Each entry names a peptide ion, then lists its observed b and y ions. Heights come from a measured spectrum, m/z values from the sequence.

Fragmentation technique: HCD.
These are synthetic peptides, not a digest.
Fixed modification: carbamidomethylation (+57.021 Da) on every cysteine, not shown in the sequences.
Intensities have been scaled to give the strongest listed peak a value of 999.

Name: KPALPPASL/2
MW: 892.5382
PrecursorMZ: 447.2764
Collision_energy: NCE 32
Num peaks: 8
132.102 860 y1
219.134 937 y2
254.168 128 b5 2+
410.276 999 b4
484.277 627 y5
507.329 272 b5
675.419 753 b7
762.451 305 b8

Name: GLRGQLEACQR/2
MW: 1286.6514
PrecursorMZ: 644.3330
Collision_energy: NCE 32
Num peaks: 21
171.113 260 b2
175.119 733 y1
303.178 205 y2
327.214 568 b3
377.714 56 b7 2+
384.235 155 b4
413.233 77 b8 2+
463.208 136 y3
512.294 146 b5
534.245 978 y4
559.280 226 y9 2+
615.822 84 y10 2+
625.378 200 b6
663.288 463 y5
754.421 935 b7
776.372 487 y6
825.458 436 b8
904.431 136 y7
961.452 999 y8
985.488 261 b9
1113.547 234 b10

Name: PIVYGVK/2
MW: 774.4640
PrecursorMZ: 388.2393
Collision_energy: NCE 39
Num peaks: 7
147.113 999 y1
211.144 374 b2
246.181 126 y2
303.203 240 y3
466.266 316 y4
565.334 202 y5
678.419 101 y6

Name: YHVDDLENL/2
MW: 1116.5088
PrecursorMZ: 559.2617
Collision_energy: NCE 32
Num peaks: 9
132.102 590 y1
246.145 379 y2
301.130 803 b2
400.198 454 b3
515.225 260 b4
630.252 999 b5
743.336 885 b6
872.378 400 b7
986.421 113 b8

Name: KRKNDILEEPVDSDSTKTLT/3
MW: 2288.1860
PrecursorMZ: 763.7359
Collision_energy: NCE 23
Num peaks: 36
120.066 58 y1
233.150 43 y2
321.688 13 b5 2+
334.197 17 y3
378.230 73 b6 2+
434.772 153 b7 2+
462.292 37 y4
499.293 230 b8 2+
563.340 14 y5
563.814 999 b9 2+
582.293 446 y11 2+
612.341 147 b10 2+
642.368 32 b5
646.814 57 y12 2+
650.372 46 y6
661.875 293 b11 2+
711.336 13 y13 2+
719.388 248 b12 2+
755.452 32 b6
762.904 72 b13 2+
765.399 46 y7
820.418 89 b14 2+
824.420 13 y15 2+
852.431 103 y8
863.934 28 b15 2+
868.536 43 b7
914.458 67 b16 2+
967.458 149 y9
978.505 122 b17 2+
997.579 75 b8
1029.029 45 b18 2+
1066.526 37 y10
1085.571 80 b19 2+
1126.621 205 b9
1163.579 209 y11
1292.622 21 y12

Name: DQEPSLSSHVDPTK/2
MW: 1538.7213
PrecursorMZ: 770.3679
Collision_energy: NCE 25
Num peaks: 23
147.113 37 y1
244.093 466 b2
248.160 16 y2
345.213 469 y3
373.135 458 b3
460.240 94 y4
559.309 20 y5
584.304 666 y11 2+
648.825 205 y12 2+
670.304 49 b6
696.367 43 y6
712.854 134 y13 2+
757.336 20 b7
783.400 94 y7
870.432 172 y8
981.427 19 b9
983.516 42 y9
1070.548 67 y10
1080.496 90 b10
1167.600 999 y11
1195.523 365 b11
1296.643 108 y12
1393.623 23 b13

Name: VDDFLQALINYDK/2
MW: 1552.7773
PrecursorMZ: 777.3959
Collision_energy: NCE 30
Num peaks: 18
147.113 143 y1
215.103 224 b2
262.140 163 y2
330.130 999 b3
425.203 263 y3
477.198 271 b4
539.246 674 y4
590.282 153 b5
652.330 492 y5
765.414 489 y6
789.378 121 b7
836.451 994 y7
902.462 76 b8
964.510 852 y8
1077.594 538 y9
1224.662 124 y10
1339.689 161 y11
1454.716 100 y12

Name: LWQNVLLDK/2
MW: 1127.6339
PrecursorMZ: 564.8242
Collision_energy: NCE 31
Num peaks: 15
147.113 72 y1
262.140 175 y2
300.171 458 b2
375.224 201 y3
415.243 16 y7 2+
428.229 35 b3
488.308 245 y4
508.282 122 y8 2+
542.272 19 b4
587.376 111 y5
641.341 40 b5
701.419 405 y6
754.425 24 b6
829.478 999 y7
1015.557 258 y8

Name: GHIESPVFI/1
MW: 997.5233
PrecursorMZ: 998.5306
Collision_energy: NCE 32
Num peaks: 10
195.088 999 b2
279.170 131 y2
308.172 604 b3
437.214 316 b4
475.292 170 y4
524.246 478 b5
562.324 76 y5
621.299 57 b6
720.367 167 b7
867.436 122 b8

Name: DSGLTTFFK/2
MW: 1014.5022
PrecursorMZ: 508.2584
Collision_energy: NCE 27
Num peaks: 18
147.113 102 y1
203.066 339 b2
260.088 258 b3
294.181 168 y2
322.176 8 y5 2+
373.172 59 b4
378.718 23 y6 2+
441.250 126 y3
450.745 30 y8 2+
474.219 22 b5
542.297 217 y4
575.267 4 b6
643.345 999 y5
722.336 5 b7
756.429 197 y6
813.451 899 y7
869.404 2 b8
900.483 27 y8

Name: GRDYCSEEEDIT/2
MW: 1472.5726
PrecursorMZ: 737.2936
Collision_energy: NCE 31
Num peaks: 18
120.066 65 y1
214.130 19 b2
233.150 65 y2
329.157 29 b3
348.177 4 y3
434.666 28 b7 2+
492.220 71 b4
499.188 60 b8 2+
563.709 29 b9 2+
621.222 38 b10 2+
652.251 190 b5
677.764 4 b11 2+
739.283 114 b6
868.325 305 b7
997.368 206 b8
1126.411 109 b9
1241.438 999 b10
1354.522 25 b11

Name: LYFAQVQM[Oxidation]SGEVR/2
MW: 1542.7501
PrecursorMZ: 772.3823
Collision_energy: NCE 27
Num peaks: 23
175.119 145 y1
274.187 157 y2
277.155 825 b2
403.230 33 y3
411.692 26 y7 2+
424.223 395 b3
460.251 155 y4
495.260 159 b4
525.256 135 y9 2+
547.283 267 y5
560.774 125 y10 2+
623.319 132 b5
634.309 359 y11 2+
694.319 324 y6
715.840 44 y12 2+
722.387 141 b6
822.377 999 y7
850.446 38 b7
921.446 771 y8
997.481 18 b8
1049.504 607 y9
1120.542 634 y10
1267.610 429 y11